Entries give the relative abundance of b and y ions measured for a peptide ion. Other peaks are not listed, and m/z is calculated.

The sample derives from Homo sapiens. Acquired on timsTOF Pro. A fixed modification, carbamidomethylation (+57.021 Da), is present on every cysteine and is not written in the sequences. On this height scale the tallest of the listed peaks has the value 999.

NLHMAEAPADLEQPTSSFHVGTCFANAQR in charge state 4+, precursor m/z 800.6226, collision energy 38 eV
228.13	756	b2
365.19	655	b3
384.18	74	b7^2
432.71	601	b8^2
488.26	425	y4
496.23	580	b4
567.27	412	b5
630.80	567	y11^2
646.80	871	b12^2
696.31	364	b6
704.33	999	y12^2
706.36	661	y6
747.85	567	y13^2
767.35	169	b7
791.36	459	y14^2
841.89	439	y15^2
866.39	756	y7
890.42	709	y16^2
935.44	425	b9
954.44	648	y17^2
1018.97	574	y18^2
1024.46	95	y9
1050.47	655	b10
1088.51	378	b20^2
1123.53	317	y10
1163.55	540	b11
1247.56	459	b23^2
1260.59	540	y11
1407.66	466	y12
1413.63	155	b26^2
1420.65	520	b13

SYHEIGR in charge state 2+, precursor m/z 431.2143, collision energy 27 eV
345.22	884	y3
388.16	544	b3
474.27	999	y4
517.20	250	b4
611.33	653	y5

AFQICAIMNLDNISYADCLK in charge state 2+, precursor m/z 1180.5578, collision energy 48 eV
420.23	590	y3
535.25	423	y4
606.29	673	y5
620.29	721	b5
691.32	999	b6
804.41	902	b7
856.39	76	y7
935.45	451	b8
1049.49	347	b9
1162.57	430	b10

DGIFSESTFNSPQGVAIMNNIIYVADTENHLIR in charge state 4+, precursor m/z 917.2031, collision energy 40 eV
401.29	602	y3
534.78	635	y9^2
538.35	536	y4
649.28	384	b6
652.39	556	y5
665.84	893	y11^2
722.38	642	y12^2
736.31	390	b7
837.36	390	b8
882.48	522	y7
958.49	212	y16^2
984.43	999	b9
997.51	225	y8
1015.03	873	y17^2
1050.55	397	y18^2
1068.54	820	y9
1128.59	787	y20^2
1167.61	384	y10
1330.68	278	y11
1443.76	60	y12
1467.64	417	b14
1556.84	351	y13

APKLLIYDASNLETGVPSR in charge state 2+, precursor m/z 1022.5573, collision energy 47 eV
359.20	762	y3
458.27	431	y4
616.34	302	y6
745.38	647	y7
858.47	158	y8
972.51	230	y9
1059.54	568	y10
1130.58	496	y11
1245.61	481	y12
1408.67	460	y13
1521.75	395	y14
1634.84	999	y15

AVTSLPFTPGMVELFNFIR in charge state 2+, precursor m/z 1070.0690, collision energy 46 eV
472.28	341	b5
914.50	387	b9
938.51	999	y7
1102.56	434	b11
1322.69	418	y11
1423.74	426	y12
1667.86	480	y14

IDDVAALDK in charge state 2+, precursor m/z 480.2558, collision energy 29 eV
262.14	854	y2
375.22	717	y3
446.26	169	y4
514.25	781	b5
517.30	653	y5
585.29	999	b6
616.37	483	y6
731.39	338	y7
846.42	354	y8

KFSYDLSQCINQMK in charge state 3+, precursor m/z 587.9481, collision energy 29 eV
397.19	585	y6^2
406.21	662	y3
461.22	414	y7^2
520.25	719	y4
526.27	560	b4
565.25	248	b9^2
633.34	382	y5
641.29	840	b5
754.38	554	b6
793.37	999	y6
808.37	579	b13^2
841.41	414	b7
921.43	547	y7
969.47	579	b8
1008.46	293	y8
1129.50	936	b9

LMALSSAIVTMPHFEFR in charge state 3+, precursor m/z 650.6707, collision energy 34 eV
316.17	741	b3
416.71	999	y6^2
532.75	663	y8^2
598.30	718	y4
832.41	687	y6
963.45	156	y7
1064.50	585	y8
1163.57	585	y9

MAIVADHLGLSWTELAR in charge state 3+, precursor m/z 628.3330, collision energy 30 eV
316.17	670	b3
359.24	335	y3
369.68	612	b7^2
388.21	659	y6^2
415.24	370	b4
486.27	618	b5
589.33	999	y5
641.85	838	y11^2
699.36	433	y12^2
734.88	624	y13^2
738.36	358	b7
775.41	150	y6
784.41	121	y14^2
840.96	814	y15^2
862.44	670	y7
876.48	797	y16^2
908.47	410	b9
1032.55	543	y9
1108.58	462	b11
1145.63	289	y10

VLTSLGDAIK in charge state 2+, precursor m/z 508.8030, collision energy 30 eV
260.20	623	y2
401.24	460	b4
503.28	882	y5
616.37	597	y6
703.40	616	y7
804.45	999	y8
917.53	292	y9

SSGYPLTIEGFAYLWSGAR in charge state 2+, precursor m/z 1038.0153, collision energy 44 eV
390.21	611	y4
395.16	91	b4
492.21	809	b5
576.29	933	y5
605.29	388	b6
689.37	495	y6
706.34	429	b7
819.42	842	b8
852.44	908	y7
923.47	446	y8
948.47	462	b9
1005.49	570	b10
1070.54	396	y9
1127.56	999	y10
1256.61	165	y11
1369.69	495	y12
1386.66	677	b13
1470.74	561	y13

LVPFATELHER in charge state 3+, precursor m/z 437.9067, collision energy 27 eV
304.16	268	y2
342.18	634	y5^2
428.22	585	y7^2
441.22	585	y3
550.28	999	y9^2
554.30	512	y4
683.35	420	y5
784.39	463	y6
855.43	737	y7
1002.50	469	y8
1099.55	55	y9